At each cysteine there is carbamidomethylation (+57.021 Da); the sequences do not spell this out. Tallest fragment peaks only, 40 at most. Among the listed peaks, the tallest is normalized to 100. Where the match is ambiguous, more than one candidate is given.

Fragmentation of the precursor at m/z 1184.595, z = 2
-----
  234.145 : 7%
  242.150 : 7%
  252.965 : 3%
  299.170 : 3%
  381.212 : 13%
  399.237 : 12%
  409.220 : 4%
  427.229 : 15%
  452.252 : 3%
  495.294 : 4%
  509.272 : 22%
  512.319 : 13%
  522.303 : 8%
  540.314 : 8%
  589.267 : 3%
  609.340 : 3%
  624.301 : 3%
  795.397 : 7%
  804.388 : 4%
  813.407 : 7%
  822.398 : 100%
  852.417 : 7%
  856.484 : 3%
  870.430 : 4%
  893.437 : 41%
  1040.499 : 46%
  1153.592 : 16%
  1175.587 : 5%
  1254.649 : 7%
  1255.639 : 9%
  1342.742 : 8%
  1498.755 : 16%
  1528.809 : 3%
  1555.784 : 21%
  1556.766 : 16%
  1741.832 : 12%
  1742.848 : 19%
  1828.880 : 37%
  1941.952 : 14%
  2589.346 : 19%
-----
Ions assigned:
234.145: y2+ +SK
381.212: y3+ +F
452.252: y4+ +A
509.272: y5+ +G
624.301: y6+ +D
822.398: y8+ +PT
893.437: y9+ +A
1040.499: y10+ +F
1153.592: y11+ +I
1254.649: y12+ +T
1498.755: y14+ +PF
1555.784: y15+ +G
1741.832: y17+ +GE
1828.880: y18+ +S
1941.952: y19+ +L
242.150: b3+ +AGL
299.170: b4+ +G
427.229: b6+ +GA
540.314: b7+ +L
813.407: b10+ +SGE
870.430: b11+ +G
804.388: y8-H2O+
409.220: b6-H2O+
522.303: b7-H2O+
609.340: b8-H2O+
795.397: b10-H2O+
852.417: b11-H2O+
399.237: a6+
512.319: a7+
1175.587: parent-H2O++
1742.848: y17+ M+1
Match: AGLGGALSGEGPFTIFAPTDGAFSK
P(correct): 99%
Mods: none
Formula: C108H162N26O34
Backbone bonds with an ion: 17 of 24
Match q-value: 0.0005
From protein: FAS1 domain-containing protein (NEMVEDRAFT_v1g170371, A7SGF7)
Organism: Nematostella vectensis
Order not fixed by the main ion series: A1-L3, G5-A6, G9-E10, P12-F13, P18-T19, S24-K25

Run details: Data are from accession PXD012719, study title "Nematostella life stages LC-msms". Source organism: Nematostella vectensis. Digestion enzyme: trypsin. MS/MS acquired on Q Exactive. Fragment peaks have been charge-reduced to 1+ wherever their charge could be determined.